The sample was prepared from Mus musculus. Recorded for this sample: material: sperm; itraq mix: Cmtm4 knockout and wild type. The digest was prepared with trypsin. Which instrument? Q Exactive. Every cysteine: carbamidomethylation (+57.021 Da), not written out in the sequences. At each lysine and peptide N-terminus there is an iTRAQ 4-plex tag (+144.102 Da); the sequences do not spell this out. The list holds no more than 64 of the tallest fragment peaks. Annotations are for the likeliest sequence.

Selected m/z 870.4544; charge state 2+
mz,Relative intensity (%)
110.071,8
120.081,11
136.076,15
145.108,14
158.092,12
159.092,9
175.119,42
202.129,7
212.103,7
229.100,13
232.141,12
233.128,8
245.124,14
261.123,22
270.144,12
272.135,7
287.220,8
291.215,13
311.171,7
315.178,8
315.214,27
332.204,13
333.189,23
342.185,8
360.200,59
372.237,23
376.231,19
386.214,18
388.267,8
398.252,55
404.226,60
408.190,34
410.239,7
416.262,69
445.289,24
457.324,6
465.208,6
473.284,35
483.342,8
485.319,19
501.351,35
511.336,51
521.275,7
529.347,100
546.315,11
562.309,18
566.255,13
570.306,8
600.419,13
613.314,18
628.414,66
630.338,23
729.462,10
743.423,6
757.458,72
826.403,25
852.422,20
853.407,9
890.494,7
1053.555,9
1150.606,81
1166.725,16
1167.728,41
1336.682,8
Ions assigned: 120.081: immonium F | 136.076: immonium Y | 145.108: tag ion | 158.092: y1-NH3+ | 159.092: immonium W | 175.119: y1+ | 232.141: b1+ | 272.135: y2-NH3+ | 315.178: b2-H2O+ | 333.189: b2+ | 342.185: int LPM | 376.231: a3+ | 386.214: b3-H2O+ | 404.226: b3+ | 408.190: int PYF | 521.275: int PYFL | 613.314: y5-NH3+ | 630.338: y5+ | 743.423: y6+ | 890.494: y7+ | 1053.555: y8+ | 1150.606: y9+ | 1336.682: y10+
Peptide: STAWPYFLPMLNR (high, 99%)
Chemical formula: C80[13C]3H122N19[15N]O19S | Calculated mass: 1738.8987 Da | Error: -2.5 ppm | Matched intensity: 31% | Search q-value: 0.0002 | Species: Mus musculus | Observed mass: 1738.894 Da | Residues whose order the peaks leave open: P9-N12